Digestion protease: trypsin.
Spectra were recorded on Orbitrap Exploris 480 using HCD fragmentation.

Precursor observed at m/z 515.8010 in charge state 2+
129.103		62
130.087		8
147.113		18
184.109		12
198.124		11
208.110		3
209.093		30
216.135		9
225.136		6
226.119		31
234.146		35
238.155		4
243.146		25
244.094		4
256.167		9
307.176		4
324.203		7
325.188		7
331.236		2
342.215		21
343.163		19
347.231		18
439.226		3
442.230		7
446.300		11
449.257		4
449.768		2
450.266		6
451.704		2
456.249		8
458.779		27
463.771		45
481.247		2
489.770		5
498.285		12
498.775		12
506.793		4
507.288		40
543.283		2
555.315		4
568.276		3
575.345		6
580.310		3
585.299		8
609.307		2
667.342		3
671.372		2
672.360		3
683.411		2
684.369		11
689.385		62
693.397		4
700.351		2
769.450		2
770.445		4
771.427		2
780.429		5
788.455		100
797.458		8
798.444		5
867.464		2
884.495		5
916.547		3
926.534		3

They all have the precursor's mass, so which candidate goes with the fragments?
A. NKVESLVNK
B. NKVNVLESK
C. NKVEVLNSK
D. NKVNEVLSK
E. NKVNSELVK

Option D, NKVNEVLSK. Matched b and y ions stand at 10 for A, 13 for B, 11 for C, 15 for D and 11 for E.

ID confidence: 0.99
Fragment annotation: 147.11 is y1, 234.15 is y2, 347.23 is y3, 446.30 is y4, 575.35 is y5, 689.39 is y6, 788.46 is y7, 916.55 is y8, 458.78 is y8²⁺, 243.15 is b2, 342.22 is b3, 585.30 is b5, 684.37 is b6, 797.46 is b7, 884.50 is b8, 129.10 is y1-H2O, 130.09 is y1-NH3, 216.14 is y2-H2O, 671.37 is y6-H2O, 672.36 is y6-NH3, 770.45 is y7-H2O, 771.43 is y7-NH3, 449.77 is y8-H2O²⁺, 450.27 is y8-NH3²⁺, 225.14 is b2-H2O, 226.12 is b2-NH3, 324.20 is b3-H2O, 325.19 is b3-NH3, 568.28 is b5-NH3, 667.34 is b6-NH3, 780.43 is b7-NH3, 867.46 is b8-NH3, 506.79 is precursor-H2O²⁺, 507.29 is precursor-NH3²⁺, 244.09 is int NE, 343.16 is int VNE, 442.23 is int VNEV, 456.25 is int NEVL